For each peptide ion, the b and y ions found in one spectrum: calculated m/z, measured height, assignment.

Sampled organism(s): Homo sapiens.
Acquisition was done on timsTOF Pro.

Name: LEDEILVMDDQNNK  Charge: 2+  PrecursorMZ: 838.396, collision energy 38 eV
243.134 48 b2
358.161 23 b3
375.199 36 y3
487.203 64 b4
503.257 31 y4
600.288 26 b5
618.284 61 y5
713.372 42 b6
733.311 37 y6
812.440 24 b7
864.352 100 y7
943.480 26 b8
963.420 56 y8
1076.504 47 y9
1189.588 17 y10
1433.658 27 y12

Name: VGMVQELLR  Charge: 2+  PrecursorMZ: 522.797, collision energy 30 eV
288.138 37 b3
288.203 33 y2
387.206 42 b4
401.287 51 y3
530.330 41 y4
658.388 100 y5
757.457 63 y6
888.497 20 y7
945.519 73 y8

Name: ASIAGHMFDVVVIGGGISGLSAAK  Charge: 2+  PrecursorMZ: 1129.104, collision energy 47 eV
489.303 67 y5
537.278 95 b6
546.325 87 y6
633.357 71 y7
803.462 100 y9
917.505 47 y11
1029.482 95 b10
1030.589 65 y12
1128.551 82 b11
1227.619 73 b12
1340.703 60 b13